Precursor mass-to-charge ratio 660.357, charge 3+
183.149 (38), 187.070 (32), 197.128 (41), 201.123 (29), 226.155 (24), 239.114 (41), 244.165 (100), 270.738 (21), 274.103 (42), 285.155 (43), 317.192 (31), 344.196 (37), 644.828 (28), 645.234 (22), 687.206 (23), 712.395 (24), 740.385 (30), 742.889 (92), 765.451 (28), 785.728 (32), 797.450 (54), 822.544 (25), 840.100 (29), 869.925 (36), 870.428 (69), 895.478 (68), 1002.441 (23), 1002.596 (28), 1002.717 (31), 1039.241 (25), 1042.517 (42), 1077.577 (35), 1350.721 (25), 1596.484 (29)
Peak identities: 285.155 b3, 317.192 y3, 344.196 internal PVF, 644.828 y12++, 742.889 y14++, 895.478 y9, 1042.517 y10, 1077.577 y11-CH4SO
Peptide matches: {"GLNPLPVFVM[Oxidation]GVEGHVAAR": "90%"}
Modifications: oxidation on M10
Chemical formula: C89H143N25O24S
Monoisotopic mass: 1978.0459 Da
Protein match: magnesium chelatase (CT1955, H2VFJ5)
Taxon: Chlorobaculum tepidum
Order taken from the database: G1-N3, P4-L5, P6-V7, F8-V9, G11-V16, A17-R19

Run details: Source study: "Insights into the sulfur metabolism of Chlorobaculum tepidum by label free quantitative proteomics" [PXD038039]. Sample: Chlorobaculum tepidum TLS. Sample details: material: whole cell lysate; time: 40 hours post incubation. The protein sample was treated with trypsin for digestion. Fragmented using HCD.